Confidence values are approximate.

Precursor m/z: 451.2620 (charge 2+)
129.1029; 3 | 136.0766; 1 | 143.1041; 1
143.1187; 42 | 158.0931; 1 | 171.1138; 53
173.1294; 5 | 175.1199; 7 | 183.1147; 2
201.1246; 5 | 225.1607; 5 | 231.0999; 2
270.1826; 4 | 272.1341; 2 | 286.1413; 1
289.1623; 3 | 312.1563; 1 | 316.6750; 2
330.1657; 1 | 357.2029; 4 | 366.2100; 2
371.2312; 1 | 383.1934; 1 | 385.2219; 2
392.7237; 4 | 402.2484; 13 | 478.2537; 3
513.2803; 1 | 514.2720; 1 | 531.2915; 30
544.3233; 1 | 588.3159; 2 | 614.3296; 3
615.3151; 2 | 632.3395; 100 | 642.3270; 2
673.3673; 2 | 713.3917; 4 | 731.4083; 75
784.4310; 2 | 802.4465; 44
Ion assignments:
a2 143.1187
y1-17 158.0931
b2 171.1138
internal VT-28 173.1294
y1 175.1199
internal VT-18 183.1147
internal VT 201.1246
internal TE 231.0999
b3 270.1826
y2-17 272.1341
y2 289.1623
internal VTE-18 312.1563
y5^2+ 316.6750
internal VTE 330.1657
y6-18^2+ 357.2029
y6^2+ 366.2100
b4 371.2312
y3-17 385.2219
y7-18^2+ 392.7237
y3 402.2484
y4-18 513.2803
y4 531.2915
y5-18 614.3296
y5-17 615.3151
y5 632.3395
y6-18 713.3917
y6 731.4083
y7-18 784.4310
y7 802.4465
Putative peptide: VAVTELNR
Match probability: 0.99
Elemental formula: C38H68N12O13
Monoisotopic mass: 900.5029 Da
Intensity explained: 95%
Bond coverage: 7 of 7
Protein: NADH-quinone oxidoreductase subunit D (nuoD, A0A4P6HLG8)
Precursor neutral mass: 900.509 Da

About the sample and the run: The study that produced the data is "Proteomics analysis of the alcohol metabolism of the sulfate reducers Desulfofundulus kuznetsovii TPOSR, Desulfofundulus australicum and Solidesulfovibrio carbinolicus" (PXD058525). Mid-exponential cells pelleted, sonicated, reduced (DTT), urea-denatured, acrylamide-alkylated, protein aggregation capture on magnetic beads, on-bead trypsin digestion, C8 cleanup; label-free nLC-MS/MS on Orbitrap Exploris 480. Digestion was done with trypsin. Which instrument and fragmentation? Orbitrap Exploris 480 and HCD.